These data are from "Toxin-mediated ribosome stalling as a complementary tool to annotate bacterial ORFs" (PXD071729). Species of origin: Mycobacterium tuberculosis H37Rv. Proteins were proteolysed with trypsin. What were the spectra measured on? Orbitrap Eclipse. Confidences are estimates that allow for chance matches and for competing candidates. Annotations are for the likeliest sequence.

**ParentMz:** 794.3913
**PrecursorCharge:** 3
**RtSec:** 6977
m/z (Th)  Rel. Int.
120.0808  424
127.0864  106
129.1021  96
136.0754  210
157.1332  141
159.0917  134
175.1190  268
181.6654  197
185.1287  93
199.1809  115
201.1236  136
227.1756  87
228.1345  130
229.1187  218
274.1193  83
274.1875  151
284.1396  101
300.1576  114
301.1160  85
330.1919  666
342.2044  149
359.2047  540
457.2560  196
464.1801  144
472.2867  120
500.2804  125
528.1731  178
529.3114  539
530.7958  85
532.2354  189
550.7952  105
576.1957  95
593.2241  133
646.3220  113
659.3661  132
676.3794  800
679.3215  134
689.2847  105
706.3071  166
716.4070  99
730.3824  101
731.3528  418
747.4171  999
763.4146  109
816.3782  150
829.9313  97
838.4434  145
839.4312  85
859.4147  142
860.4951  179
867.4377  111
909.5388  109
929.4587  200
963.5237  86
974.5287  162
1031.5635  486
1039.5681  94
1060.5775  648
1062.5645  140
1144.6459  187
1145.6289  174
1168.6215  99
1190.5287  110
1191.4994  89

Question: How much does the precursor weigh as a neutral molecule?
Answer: 2380.152 Da, the result of (m/z minus 1.00728) times 3.

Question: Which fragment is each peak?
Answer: 175.1190 -> y1 +R; 359.2047 -> y3 +PS; 472.2867 -> y4 +L; 529.3114 -> y5 +G; 676.3794 -> y6 +F; 747.4171 -> y7 +A; 860.4951 -> y8 +L; 1031.5635 -> y10 +GN; 1144.6459 -> y11 +L; 838.4434 -> y15^2; 229.1187 -> b2 +ID; 300.1576 -> b3 +A; 706.3071 -> b6 +NYE; 228.1345 -> y4-NH3^2; 730.3824 -> y7-NH3; 829.9313 -> y15-NH3^2; 689.2847 -> b6-NH3; 201.1236 -> a2; 157.1332 -> int LA-CO; 185.1287 -> int LA; 284.1396 -> int PW; 301.1160 -> int DAN; 464.1801 -> int DANY; 120.0808 -> Imm-F; 136.0754 -> Imm-Y; 159.0917 -> Imm-W

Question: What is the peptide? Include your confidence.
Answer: IDANYEPWTM[+15.9949]LGNLAFGLPSR (99%)

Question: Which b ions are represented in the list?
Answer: b2, b3 and b6.

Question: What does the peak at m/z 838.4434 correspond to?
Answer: The signal at m/z 838.4434 is annotated y15^2: the last 15 residues (PWTMLGNLAFGLPSR), charge 2+.

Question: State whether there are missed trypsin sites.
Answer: None were missed.